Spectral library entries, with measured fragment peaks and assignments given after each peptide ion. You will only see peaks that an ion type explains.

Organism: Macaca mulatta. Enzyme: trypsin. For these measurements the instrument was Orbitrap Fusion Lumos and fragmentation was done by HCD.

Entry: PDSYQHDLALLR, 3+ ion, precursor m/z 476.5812
136.076 322 imm(Y)
158.092 51 y1-NH3
175.119 373 y1
185.092 330 a2
213.087 251 b2
253.093 104 internal HD
271.176 62 y2-NH3
288.203 95 y2
292.130 118 internal YQ
300.119 144 b3
300.154 55 internal DLA
348.119 136 internal DSY-H2O
364.654 99 b6^2
366.131 50 internal DSY
401.287 168 y3
419.252 334 y7^2
422.168 373 b7^2
435.188 58 a4
463.184 82 b4
470.911 98 precursor-NH3^3
472.325 539 y4
474.276 132 y8-H2O^2
474.770 214 y8-NH3^2
516.225 59 internal SYQH
564.815 71 y9^2
585.410 707 y5
591.243 153 b5
599.815 62 y10-NH3^2
608.329 413 y10^2
656.833 169 y11-H2O^2
657.336 233 y11-NH3^2
665.843 619 y11^2
700.437 999 y6
837.494 749 y7
843.333 71 b7
948.537 80 y8-NH3
965.556 210 y8
Est. probability: 0.99